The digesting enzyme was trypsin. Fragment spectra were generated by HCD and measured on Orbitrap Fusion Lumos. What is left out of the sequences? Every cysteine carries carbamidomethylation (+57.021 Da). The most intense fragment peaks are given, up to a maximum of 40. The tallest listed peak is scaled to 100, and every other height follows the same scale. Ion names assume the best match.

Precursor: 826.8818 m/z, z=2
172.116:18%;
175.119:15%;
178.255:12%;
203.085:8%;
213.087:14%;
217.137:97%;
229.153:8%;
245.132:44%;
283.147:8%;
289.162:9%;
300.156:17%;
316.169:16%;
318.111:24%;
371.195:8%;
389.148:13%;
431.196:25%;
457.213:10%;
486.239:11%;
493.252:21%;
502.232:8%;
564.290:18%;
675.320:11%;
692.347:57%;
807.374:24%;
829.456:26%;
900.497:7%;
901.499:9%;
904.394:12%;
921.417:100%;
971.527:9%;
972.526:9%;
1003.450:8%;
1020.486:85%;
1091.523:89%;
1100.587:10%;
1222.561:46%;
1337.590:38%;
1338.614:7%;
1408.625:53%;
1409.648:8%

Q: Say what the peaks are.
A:
  175.119 y1 +R
  289.162 y2 +N
  493.252 y4 +GF
  564.290 y5 +A
  692.347 y6 +Q
  807.374 y7 +D
  921.417 y8 +N
  1020.486 y9 +V
  1091.523 y10 +A
  1222.561 y11 +M
  1337.590 y12 +D
  1408.625 y13 +A
  245.132 b2 +ML
  316.169 b3 +A
  431.196 b4 +D
  675.320 y6-NH3
  904.394 y8-NH3
  1003.450 y9-NH3
  502.232 y9-NH3++
  217.137 a2
  203.085 internal MA
  300.156 internal LAD
  318.111 internal ADM
  389.148 internal ADMA

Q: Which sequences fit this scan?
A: MLADMAVNDQAGFNR
Probability: 0.99
Competing matches: none close

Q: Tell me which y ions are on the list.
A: y1, y2, y4, y5, y6, y7, y8, y9, y10, y11, y12 and y13.